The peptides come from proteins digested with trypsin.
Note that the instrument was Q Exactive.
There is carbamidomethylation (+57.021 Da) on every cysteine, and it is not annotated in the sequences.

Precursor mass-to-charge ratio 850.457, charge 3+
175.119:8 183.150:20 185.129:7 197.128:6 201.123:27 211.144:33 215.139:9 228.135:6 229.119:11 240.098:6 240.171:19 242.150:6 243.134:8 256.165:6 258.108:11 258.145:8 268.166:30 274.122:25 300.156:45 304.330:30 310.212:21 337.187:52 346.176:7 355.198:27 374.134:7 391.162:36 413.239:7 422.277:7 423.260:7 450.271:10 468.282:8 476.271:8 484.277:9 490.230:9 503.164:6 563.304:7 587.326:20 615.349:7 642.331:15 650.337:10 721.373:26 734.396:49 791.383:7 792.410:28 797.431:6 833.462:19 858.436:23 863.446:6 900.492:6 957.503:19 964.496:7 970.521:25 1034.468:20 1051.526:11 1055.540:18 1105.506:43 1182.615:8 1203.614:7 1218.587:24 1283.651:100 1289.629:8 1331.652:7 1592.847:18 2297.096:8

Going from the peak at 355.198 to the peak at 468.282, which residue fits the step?
The distance between the peaks is 113.084, which fits the residue mass of leucine or isoleucine (L/I), 113.084.

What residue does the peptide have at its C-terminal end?
Residue: arginine (R).

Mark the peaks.
y1 175.119 | y5 587.326 | y6 734.396 | y7 833.462 | y8 970.521 | y11 1283.651 | y11++ 642.331 | y14 1592.847 | b3 268.166 | b4 355.198 | b5 468.282 | b6 615.349 | b8 858.436 | b9 957.503 | b4-H2O 337.187 | b5-H2O 450.271 | a3 240.171 | int. PL-CO 183.150 | int. VP 197.128 | int. IS 201.123 | int. PL 211.144 | int. GIS 258.145 | int. VPL 310.212 | int. FQD 391.162 | int. FQDV 490.230

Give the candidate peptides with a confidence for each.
{"PGISIFQDVPLVPTDHVFAVNQR": "near certain"}

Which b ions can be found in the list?
b3, b4, b5, b6, b8 and b9.

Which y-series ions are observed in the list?
y1, y5, y6, y7, y8, y11 and y14.

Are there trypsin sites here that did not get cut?
No, none.

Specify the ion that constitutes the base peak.
For m/z 1283.651, the assignment is y11: the last 11 residues (PTDHVFAVNQR), charge 1+.